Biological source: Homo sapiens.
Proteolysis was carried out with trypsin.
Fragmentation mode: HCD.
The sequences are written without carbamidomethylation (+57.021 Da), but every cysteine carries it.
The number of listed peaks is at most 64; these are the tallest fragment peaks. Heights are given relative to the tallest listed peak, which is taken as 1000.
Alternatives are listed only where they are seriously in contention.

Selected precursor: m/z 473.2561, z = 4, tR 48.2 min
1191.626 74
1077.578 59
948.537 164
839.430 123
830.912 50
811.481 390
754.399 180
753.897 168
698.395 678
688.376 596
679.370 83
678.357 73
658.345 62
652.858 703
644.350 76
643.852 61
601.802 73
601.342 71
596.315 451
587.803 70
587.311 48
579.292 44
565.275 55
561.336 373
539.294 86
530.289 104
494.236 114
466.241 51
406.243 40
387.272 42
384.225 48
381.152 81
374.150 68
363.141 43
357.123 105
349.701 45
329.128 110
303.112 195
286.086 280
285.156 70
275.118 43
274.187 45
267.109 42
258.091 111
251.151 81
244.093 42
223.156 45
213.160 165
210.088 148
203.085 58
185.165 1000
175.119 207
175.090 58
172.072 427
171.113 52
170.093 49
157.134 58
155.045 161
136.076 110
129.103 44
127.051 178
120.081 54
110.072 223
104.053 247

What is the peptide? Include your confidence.
- VIGNMALNEHLHSSIVR: 99%

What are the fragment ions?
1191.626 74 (y10)
1077.578 59 (y9)
948.537 164 (y8)
839.430 123 (y15++)
830.912 50 (y15-NH3++)
811.481 390 (y7)
754.399 180 (y13++ iso1)
753.897 168 (y13++)
698.395 678 (y6)
688.376 596 (y12++)
679.370 83 (y12-H2O++)
678.357 73 (?)
658.345 62 (?)
652.858 703 (y11++)
644.350 76 (y11-NH3++)
643.852 61 (y11-H2O++)
601.802 73 (?)
601.342 71 (?)
596.315 451 (y10++)
587.803 70 (b11-H2O++)
587.311 48 (y10-H2O++)
579.292 44 (?)
565.275 55 (?)
561.336 373 (y5)
539.294 86 (y9++)
530.289 104 (y9-H2O++)
494.236 114 (int LNEH)
466.241 51 (?)
406.243 40 (y7++)
387.272 42 (y3)
384.225 48 (b4)
381.152 81 (int NEH)
374.150 68 (int GNMA)
363.141 43 (int NEH-H2O)
357.123 105 (?)
349.701 45 (y6++)
329.128 110 (?)
303.112 195 (int GNM)
286.086 280 (?)
285.156 70 (int IGN)
275.118 43 (?)
274.187 45 (y2)
267.109 42 (int EH)
258.091 111 (?)
251.151 81 (int HL)
244.093 42 (int NE)
223.156 45 (int HL-CO)
213.160 165 (b2)
210.088 148 (?)
203.085 58 (int MA)
185.165 1000 (a2)
175.119 207 (y1)
175.090 58 (int MA-CO)
172.072 427 (int GN)
171.113 52 (int IG)
170.093 49 (?)
157.134 58 (?)
155.045 161 (?)
136.076 110 (?)
129.103 44 (?)
127.051 178 (?)
120.081 54 (?)
110.072 223 (imm. H)
104.053 247 (imm. M)

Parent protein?
Protein SERAC1 (SERAC1, Q96JX3), residues 321 to 337.